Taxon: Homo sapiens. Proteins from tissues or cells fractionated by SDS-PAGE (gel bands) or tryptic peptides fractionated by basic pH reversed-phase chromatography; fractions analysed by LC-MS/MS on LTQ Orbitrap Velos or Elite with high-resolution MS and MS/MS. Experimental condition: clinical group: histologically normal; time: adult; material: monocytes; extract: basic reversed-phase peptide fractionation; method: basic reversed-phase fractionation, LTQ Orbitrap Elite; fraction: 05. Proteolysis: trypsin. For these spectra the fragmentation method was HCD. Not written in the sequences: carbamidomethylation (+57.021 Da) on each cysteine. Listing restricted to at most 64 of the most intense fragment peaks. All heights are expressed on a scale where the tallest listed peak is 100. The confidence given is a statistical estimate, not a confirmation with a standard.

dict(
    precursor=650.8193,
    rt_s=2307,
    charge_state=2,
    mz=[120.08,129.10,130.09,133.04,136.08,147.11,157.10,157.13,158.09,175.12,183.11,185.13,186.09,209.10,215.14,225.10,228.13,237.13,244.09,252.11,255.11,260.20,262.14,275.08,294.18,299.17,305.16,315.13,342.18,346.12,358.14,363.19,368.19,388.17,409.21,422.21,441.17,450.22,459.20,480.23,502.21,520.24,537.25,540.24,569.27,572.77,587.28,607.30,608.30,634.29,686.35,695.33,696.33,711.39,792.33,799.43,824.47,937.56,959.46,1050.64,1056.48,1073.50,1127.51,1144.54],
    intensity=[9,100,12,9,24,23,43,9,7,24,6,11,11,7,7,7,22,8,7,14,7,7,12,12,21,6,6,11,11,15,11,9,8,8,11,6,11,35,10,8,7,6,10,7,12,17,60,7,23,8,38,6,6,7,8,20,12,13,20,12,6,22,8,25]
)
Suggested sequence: (carb)-IANCIVHSTDK, 99%
Molecular formula: C53H89N17O19S
Monoisotopic mass: 1299.6241 Da
Intensity explained: 66%
Organism: Homo sapiens
What each peak is: 147.11 y1, 262.14 y2, 363.19 y3, 450.22 y4, 587.28 y5, 686.35 y6, 799.43 y7, 959.46 y8, 480.23 y8^2+, 1073.50 y9, 537.25 y9^2+, 1144.54 y10, 572.77 y10^2+, 157.10 b1, 228.13 b2, 342.18 b3, 502.21 b4, 130.09 y1-NH3, 569.27 y5-H2O, 1056.48 y9-NH3, 1127.51 y10-NH3, 129.10 a1, 158.09 internal-AN-CO, 186.09 internal-AN, 225.10 internal-HS, 237.13 internal-VH, 275.08 internal-NC, 346.12 internal-ANC, 388.17 internal-NCI, 441.17 internal-HSTD, 459.20 internal-ANCI, 133.04 immonium C(cam)